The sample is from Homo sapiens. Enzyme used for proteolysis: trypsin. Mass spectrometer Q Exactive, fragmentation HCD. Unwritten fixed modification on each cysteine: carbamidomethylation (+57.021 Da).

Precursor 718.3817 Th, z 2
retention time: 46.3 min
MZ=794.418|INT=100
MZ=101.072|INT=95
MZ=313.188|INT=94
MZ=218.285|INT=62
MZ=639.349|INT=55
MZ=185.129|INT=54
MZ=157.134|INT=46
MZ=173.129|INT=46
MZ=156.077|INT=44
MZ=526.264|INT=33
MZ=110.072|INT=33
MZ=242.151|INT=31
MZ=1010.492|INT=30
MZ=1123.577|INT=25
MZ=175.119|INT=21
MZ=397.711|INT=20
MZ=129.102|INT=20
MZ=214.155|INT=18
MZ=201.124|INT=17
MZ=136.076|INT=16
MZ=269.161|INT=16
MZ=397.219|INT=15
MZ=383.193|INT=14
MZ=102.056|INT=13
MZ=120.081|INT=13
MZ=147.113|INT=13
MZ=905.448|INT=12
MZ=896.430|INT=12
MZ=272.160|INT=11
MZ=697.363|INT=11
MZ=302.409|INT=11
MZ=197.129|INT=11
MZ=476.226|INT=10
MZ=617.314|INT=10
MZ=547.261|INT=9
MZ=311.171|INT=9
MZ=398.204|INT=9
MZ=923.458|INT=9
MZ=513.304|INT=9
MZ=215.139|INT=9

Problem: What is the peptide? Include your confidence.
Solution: ALQLSEPGK[+114.0429]EIH
Confidence in the match: 99%

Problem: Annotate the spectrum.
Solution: 794.418 (y6) | 101.072 (immonium Q) | 313.188 (b3) | 639.349 (internal-PGK[+114.0429]EI) | 185.129 (b2) | 157.134 (a2) | 173.129 (internal-LS-CO) | 156.077 (y1) | 526.264 (internal-EPGK[+114.0429]) | 110.072 (immonium H) | 242.151 (internal-LQ) | 1010.492 (y8) | 1123.577 (y9) | 397.711 (y6++) | 214.155 (internal-LQ-CO) | 201.124 (internal-LS) | 269.161 (y2) | 397.219 (internal-PGK[+114.0429]) | 102.056 (immonium E) | 905.448 (y7-H2O) | 697.363 (y5) | 617.314 (y10-H2O++) | 398.204 (y3) | 923.458 (y7) | 513.304 (b5)